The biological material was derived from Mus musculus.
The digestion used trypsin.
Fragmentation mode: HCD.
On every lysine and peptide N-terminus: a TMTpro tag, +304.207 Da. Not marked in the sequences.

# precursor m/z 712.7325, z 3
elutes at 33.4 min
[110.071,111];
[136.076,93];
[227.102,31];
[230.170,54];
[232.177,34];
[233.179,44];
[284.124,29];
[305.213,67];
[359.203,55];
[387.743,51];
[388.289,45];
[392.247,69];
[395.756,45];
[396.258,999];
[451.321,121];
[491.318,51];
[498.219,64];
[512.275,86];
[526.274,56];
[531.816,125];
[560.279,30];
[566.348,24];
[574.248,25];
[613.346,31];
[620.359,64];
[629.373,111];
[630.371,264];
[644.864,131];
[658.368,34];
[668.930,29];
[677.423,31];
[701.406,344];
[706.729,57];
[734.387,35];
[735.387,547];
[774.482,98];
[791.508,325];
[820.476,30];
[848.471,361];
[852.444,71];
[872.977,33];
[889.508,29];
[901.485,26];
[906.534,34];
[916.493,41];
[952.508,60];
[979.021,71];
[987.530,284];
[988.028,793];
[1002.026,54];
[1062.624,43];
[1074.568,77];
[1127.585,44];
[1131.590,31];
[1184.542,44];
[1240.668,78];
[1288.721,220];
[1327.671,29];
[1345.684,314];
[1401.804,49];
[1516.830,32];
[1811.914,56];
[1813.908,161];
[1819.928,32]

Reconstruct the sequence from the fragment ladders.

The precursor's neutral mass is 2135.176 Da, given m/z 712.7325 and charge 3+.

y ladder (C-terminus first), start = water + proton (19.018):
y1 451.321: +432.303 = K(+304.21)
y 791.508: +340.187 = a stretch that the mass alone does not identify
y 906.534: +115.026 = D
y 1062.624: +156.090 = a gap, perhaps R, or G + V
y 1288.721: +226.097 = a gap, perhaps E + P
y 1401.804: +113.083 = L/I
y 1516.830: +115.026 = D
Remaining mass between the last y ion and MH+: 619.35 = a stretch that the mass alone does not identify

b series read N-terminus first; origin at a proton (1.007):
b1 392.247: +391.240 = S with the terminal +304.21
b2 491.318: +99.071 = V
b3 620.359: +129.041 = E
b4 735.387: +115.028 = D
b5 848.471: +113.084 = L/I
b7 1074.568: +226.097 = a gap, perhaps E + P
b8 1131.590: +57.022 = G
b10 1345.684: +214.094 = a gap, perhaps D + V

Across the two ladders, b 1131.590 to the complement of y 906.534: 99.07 = V

These steps get as far as SVEDL[226.097 Da]GVD[340.187 Da]K, leaving the gaps open. Mass does not tell L from I, so L stands for either.

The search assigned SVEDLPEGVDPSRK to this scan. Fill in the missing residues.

- PE: calculated 226.095, observed 226.097
- PSR: calculated 340.186, observed 340.187
The peptide's calculated mass is 2135.172 Da.

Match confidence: high, 99%
Marked peaks:
  396.258 y4^2
  735.387 b4
  848.471 b5
  701.406 y10^2
  791.508 y4
  1345.684 b10
  1288.721 y9
  644.864 y9^2
  531.816 y7^2
  451.321 y1
  774.482 y4-NH3
  1074.568 b7
  392.247 b1
  305.213 cleaved tag
  498.219 internal PEGVD
  620.359 b3
  706.729 parent-H2O^3
  387.743 y4-NH3^2
  491.318 b2
  1401.804 y10
  1062.624 y7
  906.534 y5
  872.977 y13^2
  1516.830 y11
  1131.590 b8
  227.102 internal PE
  677.423 y3-NH3
  820.476 a5
  284.124 internal PEG
  889.508 y5-NH3
  1327.671 b10-H2O